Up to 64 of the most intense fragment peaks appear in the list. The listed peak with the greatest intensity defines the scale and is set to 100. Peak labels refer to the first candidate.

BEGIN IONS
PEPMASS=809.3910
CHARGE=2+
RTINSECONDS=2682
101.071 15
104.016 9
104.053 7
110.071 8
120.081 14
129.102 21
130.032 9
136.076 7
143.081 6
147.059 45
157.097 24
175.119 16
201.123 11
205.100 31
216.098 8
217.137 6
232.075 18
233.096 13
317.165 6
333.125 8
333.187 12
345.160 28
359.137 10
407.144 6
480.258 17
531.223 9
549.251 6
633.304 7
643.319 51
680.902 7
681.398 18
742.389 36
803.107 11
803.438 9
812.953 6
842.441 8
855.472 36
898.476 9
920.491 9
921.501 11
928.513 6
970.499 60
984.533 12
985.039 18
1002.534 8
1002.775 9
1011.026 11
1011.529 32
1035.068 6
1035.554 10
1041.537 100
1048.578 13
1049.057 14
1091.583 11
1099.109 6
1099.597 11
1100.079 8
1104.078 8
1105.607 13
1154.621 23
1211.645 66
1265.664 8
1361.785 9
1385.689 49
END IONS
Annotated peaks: 175.119 y1 +R, 333.187 y3 +SA, 480.258 y4 +F, 643.319 y5 +Y, 742.389 y6 +V, 855.472 y7 +L, 970.499 y8 +D, 1041.537 y9 +A, 1154.621 y10 +L, 1211.645 y11 +G, 1385.689 y12 +C(pam), 233.096 b2 +TM, 407.144 b3 +C(pam), 205.100 a2, 232.075 internal C(pam)G, 345.160 internal C(pam)GL, 104.053 imm M, 120.081 imm F, 136.076 imm Y
Matches:
1) TMC(pam)GLADLVYFSAR: fairly high
Mods: propionamide on C3
Formula: C71H112N18O21S2
Calculated mass: 1616.7691 Da
Mass error: -1.0 ppm
Bonds covered: 11 of 13
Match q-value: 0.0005
From protein: Tryptophanase (Amuc_1995, B2UP35)
Location: 257-270
Taxon: Akkermansia muciniphila
Measured neutral mass: 1616.767 Da
Order taken from the database: T1-M2, S12-A13

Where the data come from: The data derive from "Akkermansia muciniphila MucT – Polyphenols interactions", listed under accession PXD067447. Organism(s): Akkermansia muciniphila ATCC BAA-835. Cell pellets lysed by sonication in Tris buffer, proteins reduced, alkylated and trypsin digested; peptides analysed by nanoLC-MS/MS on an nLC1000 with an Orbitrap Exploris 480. Sample conditions: strain: MucT (ATCC BAA-835); material: cells; medium: basal medium; treatment: vehicle control; time: 12 h. Digestion: trypsin. Spectra were recorded on Orbitrap Exploris 480 using HCD fragmentation.